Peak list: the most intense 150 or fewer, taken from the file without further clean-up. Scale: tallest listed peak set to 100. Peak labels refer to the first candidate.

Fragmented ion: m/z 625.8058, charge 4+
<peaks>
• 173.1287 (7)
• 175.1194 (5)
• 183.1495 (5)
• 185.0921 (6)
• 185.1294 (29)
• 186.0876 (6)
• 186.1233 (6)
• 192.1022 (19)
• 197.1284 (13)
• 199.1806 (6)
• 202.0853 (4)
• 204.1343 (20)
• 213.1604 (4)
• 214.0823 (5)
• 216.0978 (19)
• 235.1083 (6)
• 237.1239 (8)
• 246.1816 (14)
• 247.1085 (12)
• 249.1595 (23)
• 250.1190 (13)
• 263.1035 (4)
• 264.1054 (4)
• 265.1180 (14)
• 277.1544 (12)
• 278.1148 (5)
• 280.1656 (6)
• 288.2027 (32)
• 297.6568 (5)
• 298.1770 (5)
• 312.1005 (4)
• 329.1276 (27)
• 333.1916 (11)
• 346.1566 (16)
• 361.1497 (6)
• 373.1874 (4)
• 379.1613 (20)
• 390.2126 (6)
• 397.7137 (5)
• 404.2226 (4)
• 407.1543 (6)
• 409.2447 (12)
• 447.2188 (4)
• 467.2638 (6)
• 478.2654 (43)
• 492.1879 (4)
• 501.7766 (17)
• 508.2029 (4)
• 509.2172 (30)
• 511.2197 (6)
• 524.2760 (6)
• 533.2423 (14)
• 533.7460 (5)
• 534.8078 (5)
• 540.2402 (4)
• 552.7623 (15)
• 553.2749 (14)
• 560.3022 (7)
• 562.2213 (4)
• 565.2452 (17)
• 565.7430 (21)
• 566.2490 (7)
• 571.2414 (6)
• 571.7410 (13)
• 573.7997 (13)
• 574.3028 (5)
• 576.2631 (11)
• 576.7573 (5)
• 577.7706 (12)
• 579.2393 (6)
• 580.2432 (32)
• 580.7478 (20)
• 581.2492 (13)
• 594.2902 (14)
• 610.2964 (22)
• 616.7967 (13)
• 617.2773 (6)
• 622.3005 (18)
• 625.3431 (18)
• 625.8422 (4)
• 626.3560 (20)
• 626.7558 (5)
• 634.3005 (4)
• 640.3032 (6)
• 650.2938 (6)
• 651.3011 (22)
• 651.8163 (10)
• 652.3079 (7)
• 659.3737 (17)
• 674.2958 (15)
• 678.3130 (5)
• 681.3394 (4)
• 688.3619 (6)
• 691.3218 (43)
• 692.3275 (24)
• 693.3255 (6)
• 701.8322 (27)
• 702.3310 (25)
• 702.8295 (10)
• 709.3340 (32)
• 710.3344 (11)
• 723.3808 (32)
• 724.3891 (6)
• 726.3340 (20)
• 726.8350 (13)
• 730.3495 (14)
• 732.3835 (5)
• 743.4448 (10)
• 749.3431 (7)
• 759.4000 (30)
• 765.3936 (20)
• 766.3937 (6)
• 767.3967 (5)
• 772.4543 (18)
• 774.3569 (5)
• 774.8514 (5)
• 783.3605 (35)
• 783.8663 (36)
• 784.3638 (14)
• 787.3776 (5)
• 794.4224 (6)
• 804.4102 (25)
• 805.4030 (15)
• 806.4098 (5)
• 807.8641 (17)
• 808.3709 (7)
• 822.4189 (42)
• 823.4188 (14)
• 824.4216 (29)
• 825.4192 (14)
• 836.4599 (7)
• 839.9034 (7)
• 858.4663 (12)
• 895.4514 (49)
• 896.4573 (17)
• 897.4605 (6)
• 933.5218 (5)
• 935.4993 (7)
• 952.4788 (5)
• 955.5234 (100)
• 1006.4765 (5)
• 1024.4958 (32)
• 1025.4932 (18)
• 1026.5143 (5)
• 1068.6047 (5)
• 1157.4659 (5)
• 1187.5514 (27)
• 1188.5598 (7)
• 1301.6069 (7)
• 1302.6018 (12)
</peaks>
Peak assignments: y2+ at 246.18 | y3+ at 409.24 | y4+ at 524.28 | y7+ at 824.42 | y8+ at 895.45 | y9+ at 1024.50 | y10+ at 1187.55 | y10++ at 594.29 | y11+ at 1301.61 | y11++ at 651.30 | y12++ at 701.83 | y13++ at 783.36 | y14++ at 839.90 | b2+ at 346.16 | b3+ at 509.22 | b4+ at 622.30 | b5+ at 709.33 | b6+ at 822.42 | b7+ at 935.50 | y9-H2O+ at 1006.48 | y13-H2O++ at 774.36 | b2-NH3+ at 329.13 | b3-NH3+ at 492.19 | b5-H2O+ at 691.32 | b6-H2O+ at 804.41 | b6-NH3+ at 805.40 | b11-NH3++ at 730.35 | a5+ at 681.34 | a6+ at 794.42 | int. YTN-H2O at 361.15 | int. YTN at 379.16 | int. NYE at 407.15 | int. TNYE at 508.20 | b5-H2O+ isotope at 692.33 | b5-H2O+ 2nd isotope at 693.33 | y12++ isotope at 702.33 | y12++ 2nd isotope at 702.83 | b5+ isotope at 710.33 | y13-H2O++ isotope at 774.85 | y13++ isotope at 783.87 | y13++ 2nd isotope at 784.36 | b6-NH3+ isotope at 806.41 | b6+ isotope at 823.42 | y7+ isotope at 825.42 | y8+ isotope at 896.46 | y8+ 2nd isotope at 897.46 | y9+ isotope at 1025.49 | y10+ isotope at 1188.56
Top hit: (cam)-C(cam)KYISLIYTNYEAGKDDYVK
How sure: 50%
Also possible: C(cam)K(cam)YISLIYTNYEAGKDDYVK 20%
The site of the modification is ambiguous.
Measured neutral mass: 2499.194 Da

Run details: Derived from Homo sapiens. Experimental condition: material: cell lysate GST pull-down; extract: GST affinity purification, tryptic peptides. Digestion: trypsin. Acquisition details: instrument Q Exactive, fragmentation HCD.